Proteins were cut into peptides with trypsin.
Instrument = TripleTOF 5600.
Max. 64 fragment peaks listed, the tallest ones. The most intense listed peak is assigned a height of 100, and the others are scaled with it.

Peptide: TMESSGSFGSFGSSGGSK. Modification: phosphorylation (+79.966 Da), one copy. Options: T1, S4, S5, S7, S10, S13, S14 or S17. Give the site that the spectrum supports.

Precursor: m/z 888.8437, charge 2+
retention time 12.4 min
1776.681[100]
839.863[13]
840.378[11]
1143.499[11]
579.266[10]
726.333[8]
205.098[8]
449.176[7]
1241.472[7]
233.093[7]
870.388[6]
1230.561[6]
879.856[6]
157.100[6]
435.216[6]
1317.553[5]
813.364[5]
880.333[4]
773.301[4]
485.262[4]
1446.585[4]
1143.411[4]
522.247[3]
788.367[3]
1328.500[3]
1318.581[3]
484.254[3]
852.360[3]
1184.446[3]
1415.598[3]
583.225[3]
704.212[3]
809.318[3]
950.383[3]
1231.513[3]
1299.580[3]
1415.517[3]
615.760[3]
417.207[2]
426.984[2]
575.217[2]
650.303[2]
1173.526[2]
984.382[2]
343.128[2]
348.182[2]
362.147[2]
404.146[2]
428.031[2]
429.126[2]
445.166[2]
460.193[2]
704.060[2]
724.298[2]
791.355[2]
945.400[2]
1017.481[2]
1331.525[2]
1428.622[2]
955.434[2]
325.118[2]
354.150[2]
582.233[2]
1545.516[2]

The modification resides on S7; written in full, TMESSGS[Phospho]FGSFGSSGGSK. y_12 at 1184.446 and y_13 at 1241.472 can be explained by S7 but not by S5. Modification at S7 explains y_12 at 1184.446, y_13 at 1241.472 and y_14 at 1328.500; modification at S4 does not. It is S7, and not S10, that fits y_9 at 813.364 and y_10 at 870.388.

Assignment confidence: almost certain, 99%
Explained peaks: 205.098 a_2, 233.093 b_2, 348.182 y_4, 417.207 y_5-H2O, 435.216 y_5, 522.247 y_6, 575.217 b_6-H2O, 579.266 y_7, 615.760 y_14-H3PO4^2+, 726.333 y_8, 809.318 b_8-H3PO4, 813.364 y_9, 870.388 y_10, 880.333 p-NH3^2+, 1143.499 y_13-H3PO4, 1184.446 y_12, 1241.472 y_13, 1317.553 y_15-H3PO4, 1328.500 y_14, 1331.525 b_14-H3PO4, 1415.517 y_15, 1446.585 y_16-H3PO4